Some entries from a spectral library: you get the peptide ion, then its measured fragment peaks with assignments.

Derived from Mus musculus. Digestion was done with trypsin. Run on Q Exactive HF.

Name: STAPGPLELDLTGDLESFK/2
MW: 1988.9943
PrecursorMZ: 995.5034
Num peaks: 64
147.113 11 y1
155.081 18 int(PG)
171.077 22 b2-H2O
175.119 10
177.103 13
183.149 19 int(PL-CO)
211.144 14 int(PL)
214.119 7
242.114 13 b3-H2O
243.136 9 int(LE)
244.165 9
252.134 12 int(PGP)
259.090 7
268.166 6 int(GPL)
290.186 20
294.181 11 y2
337.223 23
340.187 21 int(PLE)
343.161 11
365.219 18 int(PGPL)
381.213 24 y3
448.260 16
465.247 9
466.263 7
472.203 18
476.249 6
494.261 27 int(PGPLE)
510.252 12 y4
550.294 6
568.300 10 int(PLELD)
585.286 12
598.332 24
607.346 18 int(PGPLEL)
623.343 30 y5
711.418 18
722.374 21
738.371 6 y6
744.371 10
795.390 35 y7
811.452 13
824.509 11
896.438 49 y8
985.478 8
1009.519 51 y9
1049.569 10
1108.555 19
1124.545 69 y10
1126.563 6
1156.639 13
1237.632 77 y11
1286.658 7
1348.651 6 y12-H2O
1349.663 10 b14-H2O
1366.667 44 y12
1368.720 24
1391.720 20
1479.739 7
1575.866 100
1576.812 18 y14
1577.857 37
1633.831 10 y15
1634.804 8
1730.876 75 y16
1801.921 6 y17
Chance of being right: 99%

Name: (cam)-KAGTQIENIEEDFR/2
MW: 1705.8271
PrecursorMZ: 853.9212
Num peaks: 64
120.081 5 F immonium
129.103 4
136.076 4
141.102 46
155.118 5
158.093 4 y1-NH3
175.119 15 y1
183.113 2
186.124 39 b1
195.113 2
212.103 2 int(TQ-H2O)
215.926 4
224.095 9
230.114 2 int(TQ)
239.150 5 b2-H2O
240.134 7 b2-NH3
242.150 2 int(QI)
257.161 4 b2
269.124 2
274.122 6
287.138 3
305.160 6 y2-NH3
322.187 100 y2
340.188 3
346.176 3
357.177 3 int(IEN)
361.197 2
400.220 2 int(GTQI)
423.274 2
437.219 7 y3
463.230 3
503.249 2
508.250 3
543.288 2 b5
560.271 6
566.257 10 y4
611.352 3
628.375 3 a6
656.372 2 b6
695.298 11 y5
808.383 6 y6
844.914 2 parent-H2O++
845.404 2 parent-NH3++
899.457 3 b8
905.399 5 y7-NH3
922.426 25 y7
1033.446 8
1051.472 40 y8
1164.553 33 y9
1166.546 3
1274.594 4 y10-H2O
1275.592 14 y10-NH3
1292.607 16 y10
1385.658 5 b12
1393.661 13 y11
1432.667 4 y12-H2O
1433.651 7 y12-NH3
1450.684 81 y12
1503.690 8
1505.714 4
1521.719 69 y13
1523.709 7
1644.786 3
1706.823 31
Chance of being right: 90%